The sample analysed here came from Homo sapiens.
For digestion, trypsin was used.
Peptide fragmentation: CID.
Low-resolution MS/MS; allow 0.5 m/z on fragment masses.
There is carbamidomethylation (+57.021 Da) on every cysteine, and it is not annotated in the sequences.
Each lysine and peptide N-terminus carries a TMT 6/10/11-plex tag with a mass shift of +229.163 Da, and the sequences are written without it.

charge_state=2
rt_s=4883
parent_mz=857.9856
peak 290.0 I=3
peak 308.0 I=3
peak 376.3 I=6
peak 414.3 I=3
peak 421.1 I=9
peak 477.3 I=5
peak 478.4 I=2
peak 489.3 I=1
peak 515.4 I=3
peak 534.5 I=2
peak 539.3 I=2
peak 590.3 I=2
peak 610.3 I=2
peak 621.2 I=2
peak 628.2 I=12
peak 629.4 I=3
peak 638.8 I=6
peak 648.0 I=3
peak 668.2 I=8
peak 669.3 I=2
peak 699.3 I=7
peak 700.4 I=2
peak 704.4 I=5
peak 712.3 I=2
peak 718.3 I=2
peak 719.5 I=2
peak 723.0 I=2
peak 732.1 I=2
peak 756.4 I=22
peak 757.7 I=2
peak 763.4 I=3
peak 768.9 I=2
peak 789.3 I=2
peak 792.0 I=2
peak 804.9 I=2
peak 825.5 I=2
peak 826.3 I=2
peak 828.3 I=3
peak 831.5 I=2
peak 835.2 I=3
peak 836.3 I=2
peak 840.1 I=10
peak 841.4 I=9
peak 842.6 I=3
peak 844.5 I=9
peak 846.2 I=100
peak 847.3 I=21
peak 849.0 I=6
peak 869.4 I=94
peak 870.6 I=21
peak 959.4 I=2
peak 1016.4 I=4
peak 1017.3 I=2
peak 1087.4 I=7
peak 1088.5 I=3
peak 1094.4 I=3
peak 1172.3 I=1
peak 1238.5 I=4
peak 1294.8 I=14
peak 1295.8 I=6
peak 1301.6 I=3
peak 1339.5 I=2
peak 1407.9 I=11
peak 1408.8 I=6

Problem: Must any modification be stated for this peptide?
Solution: Modifications to report: none.

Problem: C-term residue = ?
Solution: That is cysteine (C).

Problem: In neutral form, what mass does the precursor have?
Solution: Evaluating 2 × (m/z − 1.00728) gives 1713.957 Da.

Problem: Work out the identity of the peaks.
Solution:
y2+ 308.0
y3+ 421.1
y5+ 621.2
y7+ 846.2
y8+ 959.4
y9+ 1016.4
y10+ 1087.4
y12+ 1301.6
b2+ 414.3
b3+ 515.4
b4+ 628.2
b5+ 699.3
b6+ 756.4
b7+ 869.4
b9+ 1094.4
b11+ 1294.8
b12+ 1407.9
y2-H2O+ 290.0
y7-H2O+ 828.3
b4-H2O+ 610.3
precursor-H2O++ 849.0
b5+ iso1 700.4
y7+ iso1 847.3
b7+ iso1 870.6
y9+ iso1 1017.3
y10+ iso1 1088.5
b11+ iso1 1295.8
b12+ iso1 1408.8

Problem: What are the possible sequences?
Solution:
#1 AITIAGIPQSIIEC (99%)

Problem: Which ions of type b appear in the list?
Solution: b2, b3, b4, b5, b6, b7, b9, b11 and b12.

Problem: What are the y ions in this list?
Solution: y2, y3, y5, y7, y8, y9, y10 and y12.

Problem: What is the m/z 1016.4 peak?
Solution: The annotation at m/z 1016.4 is y9+, which stands for the last 9 residues (GIPQSIIEC), charge 1+.